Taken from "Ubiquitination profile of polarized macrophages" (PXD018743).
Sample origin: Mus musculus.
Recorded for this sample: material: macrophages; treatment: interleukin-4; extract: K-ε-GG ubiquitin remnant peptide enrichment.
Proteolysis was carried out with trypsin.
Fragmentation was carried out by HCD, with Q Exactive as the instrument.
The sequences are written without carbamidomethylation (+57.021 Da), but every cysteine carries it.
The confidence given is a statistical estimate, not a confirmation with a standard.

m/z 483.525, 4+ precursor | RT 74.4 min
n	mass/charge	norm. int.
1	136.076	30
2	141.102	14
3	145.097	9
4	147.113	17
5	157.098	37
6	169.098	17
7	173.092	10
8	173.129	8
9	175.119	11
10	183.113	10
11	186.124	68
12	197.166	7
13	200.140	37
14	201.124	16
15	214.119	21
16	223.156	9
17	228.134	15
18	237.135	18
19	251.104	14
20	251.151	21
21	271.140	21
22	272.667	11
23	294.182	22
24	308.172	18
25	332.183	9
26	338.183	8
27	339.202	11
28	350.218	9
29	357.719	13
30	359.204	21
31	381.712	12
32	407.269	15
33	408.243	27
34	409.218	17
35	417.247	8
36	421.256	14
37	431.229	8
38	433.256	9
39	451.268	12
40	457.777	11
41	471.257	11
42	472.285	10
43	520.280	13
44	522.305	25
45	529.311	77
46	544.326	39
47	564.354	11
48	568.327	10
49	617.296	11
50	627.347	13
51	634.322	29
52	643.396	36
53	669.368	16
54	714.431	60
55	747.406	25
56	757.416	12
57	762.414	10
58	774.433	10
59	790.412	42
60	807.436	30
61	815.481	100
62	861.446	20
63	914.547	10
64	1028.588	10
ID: GVNLKDYLNVTAVHLFK [99%]
Mods: none; Molecular formula: C90H143N23O24; Calculated mass: 1930.0676 Da; Backbone bonds with an ion: 14 of 16; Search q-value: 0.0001; Source protein: Coagulation factor XIII A chain (F13a1, Q8BH61); Protein positions: 39-55; Observed mass: 1930.071 Da; Residues whose order the peaks leave open: G1-V2, K5-D6
What each peak is: 815.481 is y7+, 186.124 is VN-CO internal, 714.431 is y6+, 790.412 is b7+, 544.326 is y4+, 157.098 is b2+, 200.140 is NL-CO internal, 643.396 is y5+, 136.076 is immonium Y, 408.243 is y7++, 294.182 is y2+, 271.140 is b3+, 251.151 is HL internal, 214.119 is VN internal, 237.135 is VH internal, 308.172 is AVH internal, 409.218 is TAVH internal, 147.113 is y1+, 201.124 is VT internal, 407.269 is y3+, 228.134 is NL internal, 421.256 is AVHL internal, 627.347 is b6+, 520.280 is LKDY internal, 357.719 is y6++, 457.777 is y8++, 471.257 is NLKD internal, 272.667 is y4++, 183.113 is VT-H2O internal, 173.092 is TA internal, 774.433 is y13++, 762.414 is a7+, 914.547 is y8+, 1028.588 is y9+, 145.097 is TA-CO internal, 223.156 is HL-CO internal, 350.218 is VHL internal, 173.129 is VT-CO internal